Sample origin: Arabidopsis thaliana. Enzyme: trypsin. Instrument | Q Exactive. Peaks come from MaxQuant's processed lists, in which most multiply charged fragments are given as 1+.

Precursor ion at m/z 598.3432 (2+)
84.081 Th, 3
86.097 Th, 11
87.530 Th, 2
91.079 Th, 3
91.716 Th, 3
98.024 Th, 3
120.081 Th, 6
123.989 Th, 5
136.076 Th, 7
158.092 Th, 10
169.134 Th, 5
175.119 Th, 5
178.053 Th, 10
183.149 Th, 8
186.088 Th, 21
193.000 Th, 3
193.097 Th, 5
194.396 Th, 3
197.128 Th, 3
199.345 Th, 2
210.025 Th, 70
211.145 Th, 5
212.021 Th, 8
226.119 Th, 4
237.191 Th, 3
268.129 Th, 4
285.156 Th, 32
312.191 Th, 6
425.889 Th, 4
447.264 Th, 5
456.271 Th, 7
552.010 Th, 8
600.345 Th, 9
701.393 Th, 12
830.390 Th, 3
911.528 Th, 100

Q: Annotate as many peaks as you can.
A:
y1: 175.119
y5: 600.345
y6: 701.393
y8: 911.528
y8 2+: 456.271
b2: 186.088
b3: 285.156
y8-H2O 2+: 447.264
b3-NH3: 268.129
a2: 158.092
int VP-CO: 169.134
int PI-CO: 183.149
int VP: 197.128
int PI: 211.145
int PIT: 312.191
L/I immonium: 86.097

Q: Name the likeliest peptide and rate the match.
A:
1. NAVPITPTLNR, firm, 99%

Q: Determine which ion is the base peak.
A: Identity of m/z 911.528: y8 - the last 8 residues (PITPTLNR), charge 1+.

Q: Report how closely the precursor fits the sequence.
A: The error is -0.2 ppm relative to the theoretical m/z of 598.3433.

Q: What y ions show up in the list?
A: y1, y5, y6 and y8.

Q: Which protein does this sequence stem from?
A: Alpha-S2-casein (CSN1S2, P02663, Bos taurus), residues 130 to 140.